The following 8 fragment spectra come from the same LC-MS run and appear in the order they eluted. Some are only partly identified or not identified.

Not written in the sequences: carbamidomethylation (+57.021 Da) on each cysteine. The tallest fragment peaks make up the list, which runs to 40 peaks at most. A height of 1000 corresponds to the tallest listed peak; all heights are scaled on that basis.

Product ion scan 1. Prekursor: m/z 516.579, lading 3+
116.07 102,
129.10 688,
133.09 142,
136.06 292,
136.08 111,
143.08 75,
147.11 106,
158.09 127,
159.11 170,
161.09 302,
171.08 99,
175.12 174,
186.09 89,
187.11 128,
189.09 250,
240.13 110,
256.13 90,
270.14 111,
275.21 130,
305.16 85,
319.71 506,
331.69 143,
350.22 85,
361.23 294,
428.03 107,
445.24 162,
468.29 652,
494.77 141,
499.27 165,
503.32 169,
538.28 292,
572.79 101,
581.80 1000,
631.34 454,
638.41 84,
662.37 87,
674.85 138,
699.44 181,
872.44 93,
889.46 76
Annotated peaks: 158.09 [y1-NH3], 159.11 [int SV-CO], 161.09 [a2], 171.08 [b2-H2O], 175.12 [y1], 187.11 [int SV], 189.09 [b2], 270.14 [b3-H2O], 305.16 [y2-NH3], 331.69 [y5^2+], 445.24 [y8-H3PO4^2+], 494.77 [y9-H3PO4^2+], 538.28 [y10-H3PO4^2+], 581.80 [y11-H3PO4^2+], 631.34 [y12-H3PO4^2+], 662.37 [y5], 674.85 [y13-H3PO4^2+], 889.46 [y8-H3PO4]
Top hit: TSVSSVSAS(+79.97)PSRFR (likely) or TSVSSVS(+79.97)ASPSRFR (unlikely)
The peaks do not settle the modification site.

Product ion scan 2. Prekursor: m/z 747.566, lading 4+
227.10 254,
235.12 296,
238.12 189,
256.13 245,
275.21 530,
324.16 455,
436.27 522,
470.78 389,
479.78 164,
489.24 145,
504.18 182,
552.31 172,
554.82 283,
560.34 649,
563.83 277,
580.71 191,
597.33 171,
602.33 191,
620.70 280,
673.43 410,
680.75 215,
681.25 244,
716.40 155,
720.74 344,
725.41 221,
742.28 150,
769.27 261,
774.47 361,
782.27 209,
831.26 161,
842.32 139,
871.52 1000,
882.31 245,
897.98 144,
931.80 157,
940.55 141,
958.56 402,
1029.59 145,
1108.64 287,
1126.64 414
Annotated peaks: 227.10 [int EP], 235.12 [int PH], 238.12 [int PAS-H2O], 256.13 [int PAS], 275.21 [y2], 324.16 [int PPE], 436.27 [y8^2+], 470.78 [y9-H2O^2+], 479.78 [y9^2+], 554.82 [y11-H2O^2+], 560.34 [y5], 563.83 [y11^2+], 597.33 [int PTIGLD], 673.43 [y6], 716.40 [y14-H2O^2+], 720.74 [b13-H3PO4^2+], 725.41 [y14^2+], 769.27 [b14-H3PO4^2+], 774.47 [y7], 871.52 [y8], 882.31 [b16-H3PO4^2+], 940.55 [y9-H2O], 958.56 [y9], 1029.59 [y10], 1108.64 [y11-H2O], 1126.64 [y11]
Top hit: AEPHS(+79.97)EDDSHDAS(+79.97)PPEPASPTIGLDKK (possible) or AEPHSEDDS(+79.97)HDAS(+79.97)PPEPASPTIGLDKK (unlikely) or AEPHS(+79.97)EDDS(+79.97)HDASPPEPASPTIGLDKK (unlikely)
The peaks do not settle the modification site.

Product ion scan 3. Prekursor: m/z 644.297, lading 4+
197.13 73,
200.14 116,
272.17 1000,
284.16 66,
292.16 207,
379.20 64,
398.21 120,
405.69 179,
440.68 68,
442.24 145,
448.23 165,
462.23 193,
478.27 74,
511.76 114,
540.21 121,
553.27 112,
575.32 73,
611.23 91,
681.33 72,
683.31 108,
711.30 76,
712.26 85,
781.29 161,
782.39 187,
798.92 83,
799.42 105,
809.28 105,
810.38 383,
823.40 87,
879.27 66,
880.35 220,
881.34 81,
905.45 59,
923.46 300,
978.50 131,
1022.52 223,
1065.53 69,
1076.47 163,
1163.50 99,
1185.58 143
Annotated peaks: 197.13 [int PV], 200.14 [b2], 272.17 [y2], 284.16 [b3-NH3], 292.16 [int YK], 379.20 [int YKS], 405.69 [b8^2+], 440.68 [y8-H3PO4^2+], 442.24 [y4-H3PO4], 462.23 [b9^2+], 478.27 [int VYKS], 511.76 [b10^2+], 540.21 [y4], 553.27 [b5], 681.33 [b7], 712.26 [y6], 781.29 [y7-H3PO4], 798.92 [b15^2+], 799.42 [b15^2+ iso1], 810.38 [b8], 879.27 [y7], 880.35 [y8-H3PO4], 905.45 [b9-H2O], 923.46 [b9], 1022.52 [b10], 1076.47 [y10-H3PO4], 1163.50 [y11-H3PO4], 1185.58 [b11]
Top hit: AKTDHGAEIVYKSPVVS(+79.97)GDTS(+79.97)PR (probable)

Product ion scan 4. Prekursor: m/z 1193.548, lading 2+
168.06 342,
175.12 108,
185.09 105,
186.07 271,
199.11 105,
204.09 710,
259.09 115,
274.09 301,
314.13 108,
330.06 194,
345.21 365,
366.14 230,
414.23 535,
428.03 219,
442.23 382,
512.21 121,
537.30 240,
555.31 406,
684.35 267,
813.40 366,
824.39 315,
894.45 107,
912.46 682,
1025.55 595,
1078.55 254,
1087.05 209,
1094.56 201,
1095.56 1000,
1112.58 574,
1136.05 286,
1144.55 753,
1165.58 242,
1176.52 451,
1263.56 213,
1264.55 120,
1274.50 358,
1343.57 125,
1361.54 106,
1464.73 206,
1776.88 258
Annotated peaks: 185.09 [b2], 199.11 [int PT], 259.09 [int EE], 314.13 [b3], 345.21 [y3], 414.23 [y4-H3PO4], 442.23 [b4], 512.21 [y4], 537.30 [b5-H2O], 555.31 [b5], 684.35 [b6], 813.40 [b7], 824.39 [y7], 894.45 [b8-H2O], 912.46 [b8], 1025.55 [b9], 1094.56 [b10-H2O], 1095.56 [b10-NH3], 1112.58 [b10], 1144.55 [precursor-H3PO4^2+], 1176.52 [y11-H3PO4], 1263.56 [y12-H3PO4], 1274.50 [y11], 1361.54 [y12], 1464.73 [b14-H3PO4], 1776.88 [b17-H3PO4]
Top hit: SPEKIEEVLSPEGS(+79.97)PSKS(+79.97)PTK (confident)

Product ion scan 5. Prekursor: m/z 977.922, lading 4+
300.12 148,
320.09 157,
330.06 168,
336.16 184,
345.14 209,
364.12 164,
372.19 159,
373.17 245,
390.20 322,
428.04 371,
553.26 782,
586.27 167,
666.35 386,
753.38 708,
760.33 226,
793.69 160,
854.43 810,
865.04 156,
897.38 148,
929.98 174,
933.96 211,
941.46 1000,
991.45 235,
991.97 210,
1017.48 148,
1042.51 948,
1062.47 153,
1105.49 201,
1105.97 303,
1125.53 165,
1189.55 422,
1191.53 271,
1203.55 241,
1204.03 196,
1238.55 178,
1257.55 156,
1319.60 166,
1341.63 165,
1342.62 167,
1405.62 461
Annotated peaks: 345.14 [b4], 364.12 [int SEM(+15.99)], 372.19 [y3-H2O], 373.17 [y3-NH3], 390.20 [y3], 553.26 [y4], 586.27 [y10-H2O^2+], 666.35 [y5], 753.38 [y6], 854.43 [y7], 941.46 [y8], 1042.51 [y9], 1062.47 [b10], 1189.55 [y10], 1191.53 [b11], 1319.60 [b12], 1341.63 [y12-CH4SO], 1342.62 [y12-CH4SO iso1], 1405.62 [y12]
Top hit: GAESPFEEKSEKQSS(+79.97)PDQVS(+79.97)PVSEM(+15.99)TSTSLYQDK (possible) or GAESPFEEKSEKQS(+79.97)S(+79.97)PDQVSPVSEM(+15.99)TSTSLYQDK (unlikely) or GAESPFEEKSEKQS(+79.97)SPDQVS(+79.97)PVSEM(+15.99)TSTSLYQDK (unlikely)
The peaks do not settle the modification site.

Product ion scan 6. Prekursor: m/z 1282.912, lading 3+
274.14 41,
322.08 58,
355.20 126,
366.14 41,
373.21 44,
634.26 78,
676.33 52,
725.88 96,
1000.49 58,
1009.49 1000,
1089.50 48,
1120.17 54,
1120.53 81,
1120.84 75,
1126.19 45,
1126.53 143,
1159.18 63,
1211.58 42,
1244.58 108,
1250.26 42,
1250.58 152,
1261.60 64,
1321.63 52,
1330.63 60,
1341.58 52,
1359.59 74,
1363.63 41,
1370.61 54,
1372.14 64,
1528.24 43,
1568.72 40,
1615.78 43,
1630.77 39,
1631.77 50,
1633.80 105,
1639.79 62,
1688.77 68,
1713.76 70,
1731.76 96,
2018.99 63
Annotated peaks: 274.14 [b3], 322.08 [int PGS(+79.97)], 355.20 [b4-H2O], 373.21 [b4], 634.26 [int PGS(+79.97)PSK], 676.33 [y6], 725.88 [y12^2+], 1009.49 [y17^2+], 1089.50 [b11-H2O], 1250.26 [precursor-H3PO4^3+], 1250.58 [precursor-H3PO4^3+ iso1], 1321.63 [y23-H3PO4^2+], 1370.61 [y23^2+], 1372.14 [y24-H3PO4^2+], 1528.24 [y27-H3PO4^2+], 1568.72 [y27-NH3^2+], 1688.77 [y30-H3PO4^2+], 1731.76 [b17-H3PO4]
Top hit: ATTVPGS(+79.97)PSKTPEEVST(+79.97)PPEEDRLYLQTPTSSER (possible) or ATTVPGS(+79.97)PSKTPEEVS(+79.97)TPPEEDRLYLQTPTSSER (unlikely) or ATTVPGS(+79.97)PSKT(+79.97)PEEVSTPPEEDRLYLQTPTSSER (unlikely)
The peaks do not settle the modification site.

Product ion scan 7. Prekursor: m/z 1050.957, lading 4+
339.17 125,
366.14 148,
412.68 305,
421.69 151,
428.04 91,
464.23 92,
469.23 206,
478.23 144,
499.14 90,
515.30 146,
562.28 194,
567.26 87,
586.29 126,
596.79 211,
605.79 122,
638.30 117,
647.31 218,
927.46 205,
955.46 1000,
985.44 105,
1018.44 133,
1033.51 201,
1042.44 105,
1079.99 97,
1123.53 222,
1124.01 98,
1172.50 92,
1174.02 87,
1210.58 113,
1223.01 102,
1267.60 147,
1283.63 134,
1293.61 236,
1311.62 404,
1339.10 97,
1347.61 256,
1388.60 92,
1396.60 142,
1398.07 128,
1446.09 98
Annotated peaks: 412.68 [b8-H2O^2+], 421.69 [b8^2+], 469.23 [b9-H2O^2+], 478.23 [b9^2+], 515.30 [y4], 562.28 [b11^2+], 567.26 [b5], 596.79 [b12-H2O^2+], 605.79 [b12^2+], 647.31 [b13-H2O^2+], 927.46 [a9], 955.46 [b9], 1172.50 [y22-H3PO4^2+], 1210.58 [b12], 1223.01 [y23-H3PO4^2+], 1283.63 [a13], 1293.61 [b13-H2O], 1311.62 [b13], 1396.60 [y26-H3PO4^2+]
Top hit: SRGEHSSTLPASTPSYTSGTSPTS(+79.97)LSSLEEDSDSS(+79.97)PSRR (unlikely) or SRGEHSSTLPASTPSYTSGTSPT(+79.97)SLSSLEEDSDSS(+79.97)PSRR (unlikely) or SRGEHSSTLPASTPSYTSGTS(+79.97)PTS(+79.97)LSSLEEDSDSSPSRR (unlikely)
The peaks do not settle the modification site.

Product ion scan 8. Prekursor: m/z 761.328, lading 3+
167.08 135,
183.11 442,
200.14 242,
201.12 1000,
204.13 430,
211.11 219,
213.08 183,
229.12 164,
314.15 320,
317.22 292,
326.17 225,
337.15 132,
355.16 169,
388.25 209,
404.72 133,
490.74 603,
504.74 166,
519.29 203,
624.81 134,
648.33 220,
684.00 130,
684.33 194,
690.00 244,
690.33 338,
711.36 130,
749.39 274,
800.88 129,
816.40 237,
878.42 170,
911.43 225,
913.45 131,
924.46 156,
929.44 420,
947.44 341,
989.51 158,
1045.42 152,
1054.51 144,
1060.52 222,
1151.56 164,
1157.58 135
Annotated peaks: 201.12 [a2], 204.13 [y2], 211.11 [b2-H2O], 229.12 [b2], 317.22 [y3], 355.16 [b4-H2O], 388.25 [y4], 519.29 [y5], 648.33 [y6], 711.36 [b7-H2O], 749.39 [y7], 878.42 [y8], 929.44 [b9-H3PO4], 947.44 [y9-H3PO4], 1045.42 [y9], 1060.52 [y10-H3PO4], 1157.58 [y11-H3PO4]
Top hit: EVGSLKDMS(+79.97)PLS(+79.97)ETEMALGK (likely) or EVGS(+79.97)LKDMSPLS(+79.97)ETEMALGK (unlikely)
The peaks do not settle the modification site.

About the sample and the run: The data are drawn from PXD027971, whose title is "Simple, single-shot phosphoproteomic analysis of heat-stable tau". The study's record names Macaca mulatta and Rattus norvegicus. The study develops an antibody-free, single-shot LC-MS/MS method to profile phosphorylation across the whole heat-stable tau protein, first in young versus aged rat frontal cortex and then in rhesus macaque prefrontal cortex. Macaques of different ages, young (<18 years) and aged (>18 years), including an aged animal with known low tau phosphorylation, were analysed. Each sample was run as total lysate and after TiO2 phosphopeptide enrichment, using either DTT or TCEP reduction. Experimental condition: material: dorsolateral prefrontal cortex; time: 28.6 years of age; age group: aged; extract: heat-stable fraction, TiO2 phosphopeptide enrichment. Protein digestion was performed with trypsin. The spectra were recorded on Q Exactive.